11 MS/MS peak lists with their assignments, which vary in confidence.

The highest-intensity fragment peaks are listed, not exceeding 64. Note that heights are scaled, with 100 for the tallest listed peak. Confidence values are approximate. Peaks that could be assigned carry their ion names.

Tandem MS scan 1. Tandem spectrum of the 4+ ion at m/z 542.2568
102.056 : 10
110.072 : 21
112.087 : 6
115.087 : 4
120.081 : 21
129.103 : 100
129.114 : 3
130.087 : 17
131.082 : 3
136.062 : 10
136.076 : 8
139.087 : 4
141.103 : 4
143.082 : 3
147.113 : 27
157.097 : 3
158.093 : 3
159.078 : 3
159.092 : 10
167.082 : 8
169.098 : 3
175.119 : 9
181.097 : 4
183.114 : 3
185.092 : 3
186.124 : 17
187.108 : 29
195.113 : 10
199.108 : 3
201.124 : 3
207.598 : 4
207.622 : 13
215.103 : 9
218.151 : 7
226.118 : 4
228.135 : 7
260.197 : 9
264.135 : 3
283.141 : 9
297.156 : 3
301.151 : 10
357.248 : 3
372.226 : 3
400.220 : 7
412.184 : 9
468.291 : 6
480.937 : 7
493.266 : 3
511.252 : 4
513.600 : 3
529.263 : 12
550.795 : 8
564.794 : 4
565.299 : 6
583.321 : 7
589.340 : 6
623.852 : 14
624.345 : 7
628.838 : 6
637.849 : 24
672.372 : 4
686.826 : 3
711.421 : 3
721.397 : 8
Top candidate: no confident match

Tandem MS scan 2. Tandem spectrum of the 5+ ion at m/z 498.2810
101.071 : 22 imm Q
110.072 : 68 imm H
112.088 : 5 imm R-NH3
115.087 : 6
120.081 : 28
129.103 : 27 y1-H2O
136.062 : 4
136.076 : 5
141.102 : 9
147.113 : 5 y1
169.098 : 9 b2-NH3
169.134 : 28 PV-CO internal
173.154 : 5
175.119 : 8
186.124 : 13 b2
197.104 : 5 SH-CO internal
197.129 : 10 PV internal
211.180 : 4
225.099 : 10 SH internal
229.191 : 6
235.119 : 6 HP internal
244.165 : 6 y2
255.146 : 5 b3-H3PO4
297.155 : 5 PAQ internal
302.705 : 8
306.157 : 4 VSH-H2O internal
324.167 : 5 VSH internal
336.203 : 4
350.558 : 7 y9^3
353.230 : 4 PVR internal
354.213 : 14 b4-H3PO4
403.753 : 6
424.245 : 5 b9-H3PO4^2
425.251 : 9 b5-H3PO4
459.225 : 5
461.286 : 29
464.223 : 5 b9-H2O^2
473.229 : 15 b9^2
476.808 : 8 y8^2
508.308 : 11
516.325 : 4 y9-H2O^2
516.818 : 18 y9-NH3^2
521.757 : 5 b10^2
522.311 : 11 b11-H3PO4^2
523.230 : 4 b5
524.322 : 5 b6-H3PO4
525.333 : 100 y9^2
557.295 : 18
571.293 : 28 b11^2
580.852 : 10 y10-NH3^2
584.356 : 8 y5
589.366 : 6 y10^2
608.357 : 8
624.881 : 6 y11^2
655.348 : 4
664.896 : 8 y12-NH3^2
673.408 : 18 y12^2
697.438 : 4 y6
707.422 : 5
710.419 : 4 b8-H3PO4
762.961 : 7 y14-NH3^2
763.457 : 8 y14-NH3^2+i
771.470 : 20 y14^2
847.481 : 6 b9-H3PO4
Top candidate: KGS(+79.97)VAVVSHPVPAQPVRLPSRPK as its M+1 isotope
Probability correct: 98%

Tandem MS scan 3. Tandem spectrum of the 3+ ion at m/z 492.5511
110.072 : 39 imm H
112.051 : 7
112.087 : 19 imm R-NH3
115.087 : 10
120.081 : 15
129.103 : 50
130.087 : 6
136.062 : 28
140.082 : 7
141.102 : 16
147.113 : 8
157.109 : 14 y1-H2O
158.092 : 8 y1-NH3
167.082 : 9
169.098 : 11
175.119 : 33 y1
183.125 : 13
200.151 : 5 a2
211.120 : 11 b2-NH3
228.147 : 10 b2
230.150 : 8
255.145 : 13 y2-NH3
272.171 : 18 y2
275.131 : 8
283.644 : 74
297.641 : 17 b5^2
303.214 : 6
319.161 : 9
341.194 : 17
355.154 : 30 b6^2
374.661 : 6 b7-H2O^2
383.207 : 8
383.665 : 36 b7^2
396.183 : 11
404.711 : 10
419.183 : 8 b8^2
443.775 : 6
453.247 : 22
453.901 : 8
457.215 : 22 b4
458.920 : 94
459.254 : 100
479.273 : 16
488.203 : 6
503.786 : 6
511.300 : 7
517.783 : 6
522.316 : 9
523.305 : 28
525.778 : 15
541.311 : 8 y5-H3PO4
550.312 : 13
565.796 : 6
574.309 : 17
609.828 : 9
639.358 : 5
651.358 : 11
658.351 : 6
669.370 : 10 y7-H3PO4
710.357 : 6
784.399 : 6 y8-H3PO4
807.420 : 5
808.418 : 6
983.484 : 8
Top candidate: ARNDHDGAS(+79.97)SLPR
Probability correct: 50%
Not ruled out: ARNDHDGASS(+79.97)LPR [45%]

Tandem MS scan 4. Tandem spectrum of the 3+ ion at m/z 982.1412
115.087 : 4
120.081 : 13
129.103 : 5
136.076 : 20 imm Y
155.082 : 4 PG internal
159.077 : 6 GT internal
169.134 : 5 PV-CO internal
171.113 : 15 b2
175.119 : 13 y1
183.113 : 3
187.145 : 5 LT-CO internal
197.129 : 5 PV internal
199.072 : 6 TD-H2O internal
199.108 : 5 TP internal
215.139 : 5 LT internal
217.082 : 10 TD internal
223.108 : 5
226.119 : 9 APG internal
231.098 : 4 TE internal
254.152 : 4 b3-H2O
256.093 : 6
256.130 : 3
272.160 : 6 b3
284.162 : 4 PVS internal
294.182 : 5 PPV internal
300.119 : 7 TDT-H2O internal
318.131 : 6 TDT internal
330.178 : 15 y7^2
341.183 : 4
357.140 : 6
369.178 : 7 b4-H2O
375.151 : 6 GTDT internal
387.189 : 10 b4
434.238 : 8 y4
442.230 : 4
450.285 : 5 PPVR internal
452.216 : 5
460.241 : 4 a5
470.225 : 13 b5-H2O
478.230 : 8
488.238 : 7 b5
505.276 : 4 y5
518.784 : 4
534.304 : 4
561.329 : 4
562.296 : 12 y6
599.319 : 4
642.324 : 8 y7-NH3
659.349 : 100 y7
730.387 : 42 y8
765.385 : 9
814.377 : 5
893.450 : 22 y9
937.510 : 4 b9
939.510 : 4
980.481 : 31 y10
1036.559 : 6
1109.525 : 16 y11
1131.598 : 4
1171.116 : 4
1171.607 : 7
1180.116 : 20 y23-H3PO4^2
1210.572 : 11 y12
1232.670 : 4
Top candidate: LGTDTPPVRPVSAYS(+79.97)LTESYAPGAGTTR
Probability correct: 60%
Not ruled out: LGTDTPPVRPVS(+79.97)AYSLTESYAPGAGTTR [35%]

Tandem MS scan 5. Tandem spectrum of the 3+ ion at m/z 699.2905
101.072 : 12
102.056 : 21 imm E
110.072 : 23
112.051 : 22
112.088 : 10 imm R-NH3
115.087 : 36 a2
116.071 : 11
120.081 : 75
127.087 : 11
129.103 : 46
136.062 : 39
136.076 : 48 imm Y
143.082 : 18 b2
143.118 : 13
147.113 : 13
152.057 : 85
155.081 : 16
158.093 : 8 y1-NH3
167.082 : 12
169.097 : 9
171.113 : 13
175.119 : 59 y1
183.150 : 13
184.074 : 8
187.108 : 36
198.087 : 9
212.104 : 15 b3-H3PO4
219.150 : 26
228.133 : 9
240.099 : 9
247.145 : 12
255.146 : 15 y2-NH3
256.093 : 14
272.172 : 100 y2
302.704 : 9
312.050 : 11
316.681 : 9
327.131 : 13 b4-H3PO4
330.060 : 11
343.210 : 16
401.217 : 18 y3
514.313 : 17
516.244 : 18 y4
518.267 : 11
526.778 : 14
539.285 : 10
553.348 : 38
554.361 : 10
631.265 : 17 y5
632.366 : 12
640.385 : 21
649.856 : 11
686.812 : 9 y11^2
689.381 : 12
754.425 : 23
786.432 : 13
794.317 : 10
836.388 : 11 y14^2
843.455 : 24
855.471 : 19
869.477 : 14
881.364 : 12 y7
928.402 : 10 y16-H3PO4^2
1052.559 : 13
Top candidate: AAS(+79.97)DALDRYATSYDDEPR
Probability correct: 98%

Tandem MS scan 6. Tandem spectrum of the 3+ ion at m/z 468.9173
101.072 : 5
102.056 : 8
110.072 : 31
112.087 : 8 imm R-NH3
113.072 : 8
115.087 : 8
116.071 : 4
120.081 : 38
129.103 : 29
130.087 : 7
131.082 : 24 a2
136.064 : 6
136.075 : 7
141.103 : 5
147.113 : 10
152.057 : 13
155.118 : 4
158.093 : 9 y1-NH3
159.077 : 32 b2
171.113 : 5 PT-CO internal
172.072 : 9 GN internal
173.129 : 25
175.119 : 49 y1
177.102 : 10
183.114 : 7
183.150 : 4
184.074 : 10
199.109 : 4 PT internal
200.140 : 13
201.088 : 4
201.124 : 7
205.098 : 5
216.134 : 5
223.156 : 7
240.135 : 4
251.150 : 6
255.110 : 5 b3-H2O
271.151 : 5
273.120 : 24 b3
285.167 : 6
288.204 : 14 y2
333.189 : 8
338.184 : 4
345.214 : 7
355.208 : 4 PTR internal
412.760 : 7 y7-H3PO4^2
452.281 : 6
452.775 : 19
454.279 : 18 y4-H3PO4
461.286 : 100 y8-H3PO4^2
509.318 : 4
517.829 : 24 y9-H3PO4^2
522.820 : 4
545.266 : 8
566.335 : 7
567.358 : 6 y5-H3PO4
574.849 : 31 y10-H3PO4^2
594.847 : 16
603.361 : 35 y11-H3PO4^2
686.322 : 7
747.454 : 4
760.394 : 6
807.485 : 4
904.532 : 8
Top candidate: TGNLPTRLPS(+79.97)LR
Probability correct: 98%

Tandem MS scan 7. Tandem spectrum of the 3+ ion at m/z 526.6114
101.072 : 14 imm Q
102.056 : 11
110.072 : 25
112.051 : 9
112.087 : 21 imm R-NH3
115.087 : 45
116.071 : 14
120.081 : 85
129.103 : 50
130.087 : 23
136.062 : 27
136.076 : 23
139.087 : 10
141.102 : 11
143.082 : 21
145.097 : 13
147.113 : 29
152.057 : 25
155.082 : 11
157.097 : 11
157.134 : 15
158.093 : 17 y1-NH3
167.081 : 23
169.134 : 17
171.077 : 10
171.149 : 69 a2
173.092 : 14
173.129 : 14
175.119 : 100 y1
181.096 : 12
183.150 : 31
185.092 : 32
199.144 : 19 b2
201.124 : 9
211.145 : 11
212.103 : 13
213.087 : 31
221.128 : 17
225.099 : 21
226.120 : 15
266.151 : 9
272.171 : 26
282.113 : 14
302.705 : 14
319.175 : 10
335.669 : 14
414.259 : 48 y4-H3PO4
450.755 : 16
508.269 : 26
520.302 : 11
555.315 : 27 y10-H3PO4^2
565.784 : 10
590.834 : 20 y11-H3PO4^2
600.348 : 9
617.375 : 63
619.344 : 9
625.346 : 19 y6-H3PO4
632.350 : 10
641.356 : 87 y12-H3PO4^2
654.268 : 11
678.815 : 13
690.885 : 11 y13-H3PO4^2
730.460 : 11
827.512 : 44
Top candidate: VVTASIQRPNLS(+79.97)GR
Probability correct: 50%
Not ruled out: VVTAS(+79.97)IQRPNLSGR [45%]

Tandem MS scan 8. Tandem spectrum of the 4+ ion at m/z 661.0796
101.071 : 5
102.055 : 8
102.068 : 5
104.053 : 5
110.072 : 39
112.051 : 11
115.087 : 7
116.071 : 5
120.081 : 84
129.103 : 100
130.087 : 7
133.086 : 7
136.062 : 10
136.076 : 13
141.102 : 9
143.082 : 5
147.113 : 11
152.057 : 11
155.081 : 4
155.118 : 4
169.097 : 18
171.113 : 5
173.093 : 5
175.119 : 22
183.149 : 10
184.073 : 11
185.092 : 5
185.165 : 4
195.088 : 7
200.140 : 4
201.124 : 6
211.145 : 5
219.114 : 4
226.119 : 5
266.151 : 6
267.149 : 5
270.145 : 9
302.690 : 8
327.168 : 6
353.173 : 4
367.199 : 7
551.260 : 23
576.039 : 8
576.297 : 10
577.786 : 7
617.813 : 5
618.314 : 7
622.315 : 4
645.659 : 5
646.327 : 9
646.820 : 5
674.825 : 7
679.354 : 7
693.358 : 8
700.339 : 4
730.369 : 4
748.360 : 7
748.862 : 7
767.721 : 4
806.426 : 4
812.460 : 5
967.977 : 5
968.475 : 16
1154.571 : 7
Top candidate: unassigned

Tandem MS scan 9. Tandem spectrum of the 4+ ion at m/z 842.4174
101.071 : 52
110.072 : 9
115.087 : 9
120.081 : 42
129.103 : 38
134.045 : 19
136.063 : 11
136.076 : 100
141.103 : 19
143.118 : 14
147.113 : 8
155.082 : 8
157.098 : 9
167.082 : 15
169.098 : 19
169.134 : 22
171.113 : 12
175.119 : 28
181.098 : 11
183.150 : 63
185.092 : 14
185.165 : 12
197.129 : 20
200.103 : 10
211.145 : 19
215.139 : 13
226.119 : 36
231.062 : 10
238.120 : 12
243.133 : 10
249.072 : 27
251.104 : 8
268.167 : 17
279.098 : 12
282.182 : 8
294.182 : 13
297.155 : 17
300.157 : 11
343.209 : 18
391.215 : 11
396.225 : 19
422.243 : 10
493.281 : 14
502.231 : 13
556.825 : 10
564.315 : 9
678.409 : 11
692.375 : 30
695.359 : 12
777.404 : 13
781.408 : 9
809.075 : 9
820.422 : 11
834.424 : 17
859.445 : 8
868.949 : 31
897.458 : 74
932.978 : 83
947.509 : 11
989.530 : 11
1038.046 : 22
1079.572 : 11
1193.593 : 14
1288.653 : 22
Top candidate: none found

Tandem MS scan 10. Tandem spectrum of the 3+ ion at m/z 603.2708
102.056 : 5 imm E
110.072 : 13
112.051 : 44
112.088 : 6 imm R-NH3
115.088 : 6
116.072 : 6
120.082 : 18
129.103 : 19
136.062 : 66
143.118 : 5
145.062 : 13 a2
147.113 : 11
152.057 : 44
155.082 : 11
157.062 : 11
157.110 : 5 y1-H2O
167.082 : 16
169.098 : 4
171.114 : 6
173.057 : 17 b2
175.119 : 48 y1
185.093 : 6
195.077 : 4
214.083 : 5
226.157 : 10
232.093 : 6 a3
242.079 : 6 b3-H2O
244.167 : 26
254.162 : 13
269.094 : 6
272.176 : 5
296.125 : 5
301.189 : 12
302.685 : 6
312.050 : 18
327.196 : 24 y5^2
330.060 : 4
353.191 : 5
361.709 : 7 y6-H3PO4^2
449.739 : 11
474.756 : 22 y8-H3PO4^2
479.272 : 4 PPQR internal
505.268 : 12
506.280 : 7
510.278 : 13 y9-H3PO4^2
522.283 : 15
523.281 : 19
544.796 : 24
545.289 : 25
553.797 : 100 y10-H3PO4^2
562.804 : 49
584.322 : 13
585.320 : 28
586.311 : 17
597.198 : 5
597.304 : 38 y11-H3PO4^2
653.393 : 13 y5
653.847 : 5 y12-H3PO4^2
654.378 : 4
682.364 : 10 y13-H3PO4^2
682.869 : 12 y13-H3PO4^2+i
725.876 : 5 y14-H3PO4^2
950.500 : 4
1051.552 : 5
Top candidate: DGSSGLSSAPES(+79.97)PPQRR
Probability correct: 99%

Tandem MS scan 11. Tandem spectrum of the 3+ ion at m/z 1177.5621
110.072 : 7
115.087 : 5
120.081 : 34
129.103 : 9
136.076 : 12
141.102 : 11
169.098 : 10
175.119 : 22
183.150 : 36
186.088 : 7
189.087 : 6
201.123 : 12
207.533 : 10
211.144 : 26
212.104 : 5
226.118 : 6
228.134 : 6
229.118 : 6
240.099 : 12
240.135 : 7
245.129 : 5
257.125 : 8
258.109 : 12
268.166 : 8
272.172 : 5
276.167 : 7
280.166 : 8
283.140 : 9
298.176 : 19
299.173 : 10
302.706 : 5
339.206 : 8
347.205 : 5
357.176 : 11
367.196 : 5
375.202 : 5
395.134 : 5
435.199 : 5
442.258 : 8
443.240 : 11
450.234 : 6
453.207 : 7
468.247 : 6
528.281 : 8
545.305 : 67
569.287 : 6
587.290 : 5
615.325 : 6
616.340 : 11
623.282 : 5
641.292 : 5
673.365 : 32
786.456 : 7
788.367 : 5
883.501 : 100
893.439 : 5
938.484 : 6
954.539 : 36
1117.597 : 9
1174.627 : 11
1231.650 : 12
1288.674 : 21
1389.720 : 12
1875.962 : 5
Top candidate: unassigned

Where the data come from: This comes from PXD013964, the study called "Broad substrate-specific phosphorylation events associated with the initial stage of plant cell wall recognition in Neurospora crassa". The specimen is from Neurospora crassa. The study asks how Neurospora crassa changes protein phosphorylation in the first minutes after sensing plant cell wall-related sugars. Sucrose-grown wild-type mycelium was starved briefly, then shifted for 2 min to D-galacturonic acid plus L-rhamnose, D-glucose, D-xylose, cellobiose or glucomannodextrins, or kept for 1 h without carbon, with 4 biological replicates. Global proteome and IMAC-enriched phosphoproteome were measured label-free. Instrument of acquisition: Q Exactive.